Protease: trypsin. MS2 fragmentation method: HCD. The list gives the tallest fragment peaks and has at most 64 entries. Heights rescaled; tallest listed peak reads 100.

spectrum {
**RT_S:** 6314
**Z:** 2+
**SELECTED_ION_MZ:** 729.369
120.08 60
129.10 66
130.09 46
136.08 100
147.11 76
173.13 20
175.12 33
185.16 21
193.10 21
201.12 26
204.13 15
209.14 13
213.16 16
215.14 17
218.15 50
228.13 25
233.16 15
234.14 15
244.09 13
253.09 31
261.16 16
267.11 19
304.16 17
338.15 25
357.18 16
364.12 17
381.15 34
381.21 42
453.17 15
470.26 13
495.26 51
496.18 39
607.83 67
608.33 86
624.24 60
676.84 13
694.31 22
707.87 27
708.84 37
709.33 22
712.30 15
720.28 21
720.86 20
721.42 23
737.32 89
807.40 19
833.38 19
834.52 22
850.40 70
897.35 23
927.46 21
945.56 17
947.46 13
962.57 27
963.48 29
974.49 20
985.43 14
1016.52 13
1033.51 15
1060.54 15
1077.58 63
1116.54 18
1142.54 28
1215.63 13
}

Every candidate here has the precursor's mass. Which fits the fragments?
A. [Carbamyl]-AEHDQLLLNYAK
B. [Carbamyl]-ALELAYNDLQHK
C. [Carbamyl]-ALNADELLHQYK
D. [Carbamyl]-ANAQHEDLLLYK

A, [Carbamyl]-AEHDQLLLNYAK. The matched b and y ions number 16 for A, 4 for B, 2 for C and 1 for D.

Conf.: near certain, 99%
Peak annotations:
imm. Y	136.08
b6	737.32
y5	608.33
y1	147.11
b7	850.40
y10++	607.83
y1-H2O	129.10
y9	1077.58
b5	624.24
y4	495.26
y2	218.15
y1-NH3	130.09
y3	381.21
b4	496.18
b3	381.15
int HD	253.09
b8	963.48
y8	962.57
y2-NH3	201.12
int LN	228.13
y6	721.42
a6	709.33
prec-NH3++	720.86
int EH	267.11
b7-NH3	833.38
int DQL	357.18
int DQLL	470.26
b2	244.09